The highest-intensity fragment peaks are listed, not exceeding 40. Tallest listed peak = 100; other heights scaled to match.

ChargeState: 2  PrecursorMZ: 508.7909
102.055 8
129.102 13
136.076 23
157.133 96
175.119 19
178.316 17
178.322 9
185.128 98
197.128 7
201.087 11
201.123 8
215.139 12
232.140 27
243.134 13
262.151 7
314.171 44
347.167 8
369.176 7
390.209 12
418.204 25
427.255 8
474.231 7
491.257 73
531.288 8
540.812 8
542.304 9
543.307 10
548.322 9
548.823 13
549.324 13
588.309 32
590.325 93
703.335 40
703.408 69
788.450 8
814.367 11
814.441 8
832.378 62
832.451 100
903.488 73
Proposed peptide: IAELVTQSR
P(correct): 99%
Also possible: none found
Mods: none
Monoisotopic mass: 1015.5662 Da
Precursor error: +1.0 ppm
Cleavages seen: 8 of 8
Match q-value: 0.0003
Observed mass: 1015.567 Da
What each peak is: 102.06 -> immonium E, 157.13 -> a2, 175.12 -> y1, 185.13 -> b2, 201.09 -> int. AE, 201.12 -> int. VT, 215.14 -> int. EL-CO, 243.13 -> int. EL, 262.15 -> y2, 314.17 -> b3, 390.21 -> y3, 427.26 -> b4, 474.23 -> y4-NH3, 491.26 -> y4, 590.33 -> y5, 703.41 -> y6, 814.44 -> y7-H2O, 832.45 -> y7, 903.49 -> y8
Another precursor seems to contribute: ALEDGIADGR [z=2] - 232.14 -> y2, 347.17 -> y3, 418.20 -> y4, 531.29 -> y5, 588.31 -> y6, 703.34 -> y7, 832.38 -> y8

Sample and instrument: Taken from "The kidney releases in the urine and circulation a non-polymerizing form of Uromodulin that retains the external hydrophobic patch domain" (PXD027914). Digestion: trypsin. Fragmentation technique: HCD.